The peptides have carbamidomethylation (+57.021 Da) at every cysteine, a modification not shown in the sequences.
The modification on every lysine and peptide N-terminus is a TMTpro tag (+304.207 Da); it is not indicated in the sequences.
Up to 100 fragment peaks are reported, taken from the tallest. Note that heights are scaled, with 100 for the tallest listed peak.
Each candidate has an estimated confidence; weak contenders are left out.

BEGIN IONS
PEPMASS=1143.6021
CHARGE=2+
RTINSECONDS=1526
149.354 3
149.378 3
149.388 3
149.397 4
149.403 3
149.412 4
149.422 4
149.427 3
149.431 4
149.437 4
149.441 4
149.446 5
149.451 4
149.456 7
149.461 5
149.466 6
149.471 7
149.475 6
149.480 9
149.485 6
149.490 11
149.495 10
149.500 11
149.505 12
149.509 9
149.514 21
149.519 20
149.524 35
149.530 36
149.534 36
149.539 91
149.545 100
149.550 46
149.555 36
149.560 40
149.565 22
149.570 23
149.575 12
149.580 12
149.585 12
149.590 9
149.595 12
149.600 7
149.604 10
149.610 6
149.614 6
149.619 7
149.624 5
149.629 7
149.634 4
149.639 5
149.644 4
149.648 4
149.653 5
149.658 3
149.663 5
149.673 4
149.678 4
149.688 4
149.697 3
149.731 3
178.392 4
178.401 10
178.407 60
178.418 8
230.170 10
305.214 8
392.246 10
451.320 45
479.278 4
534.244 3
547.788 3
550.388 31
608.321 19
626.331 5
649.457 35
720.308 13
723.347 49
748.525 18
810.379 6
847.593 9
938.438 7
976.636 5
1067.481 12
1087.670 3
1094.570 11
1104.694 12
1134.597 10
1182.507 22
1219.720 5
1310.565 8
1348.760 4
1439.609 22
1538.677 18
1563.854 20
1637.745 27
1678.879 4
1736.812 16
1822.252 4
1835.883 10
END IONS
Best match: SSEN[Deamidated]SQEDQEVVVVK (0.99)
Modifications: deamidation on N4
Molecular formula: C84[13C]14H162N20[15N]4O37
Monoisotopic mass: 2285.1884 Da
Error: +0.6 ppm
Intensity explained: 32%
Bond coverage: 14 of 14
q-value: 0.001
Protein match: Rho GTPase-activating protein 18 (ARHGAP18, Q8N392)
Position in protein: 88-102
Interpreted peaks: [(451.32, "y1"), (550.39, "y2"), (649.46, "y3"), (748.53, "y4"), (847.59, "y5"), (976.64, "y6"), (1104.69, "y7"), (1219.72, "y8"), (1348.76, "y9"), (1563.85, "y11"), (1678.88, "y12"), (392.25, "b1"), (479.28, "b2"), (608.32, "b3"), (723.35, "b4"), (810.38, "b5"), (938.44, "b6"), (1067.48, "b7"), (1182.51, "b8"), (1310.57, "b9"), (1439.61, "b10"), (1538.68, "b11"), (1637.75, "b12"), (1736.81, "b13"), (1835.88, "b14"), (1087.67, "y7-NH3"), (1134.60, "prec-H2O(2+)"), (305.21, "whole tag")]

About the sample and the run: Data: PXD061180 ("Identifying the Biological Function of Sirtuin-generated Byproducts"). The sample was obtained from Homo sapiens. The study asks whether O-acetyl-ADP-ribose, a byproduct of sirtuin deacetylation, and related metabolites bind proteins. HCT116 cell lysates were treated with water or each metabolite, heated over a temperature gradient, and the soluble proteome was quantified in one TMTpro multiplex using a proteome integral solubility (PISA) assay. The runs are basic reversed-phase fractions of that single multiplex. Experimental condition: strain: HCT116; material: cell lysate; extract: soluble fraction after 48-58 °C heat gradient; multiplexed treatments: water control, O-acetyl-ADP-ribose, ADP-ribose, nicotinamide, NAD, AMP (1 mM each). Proteolysis was carried out with trypsin. Acquisition details: instrument Orbitrap Fusion Lumos, fragmentation HCD.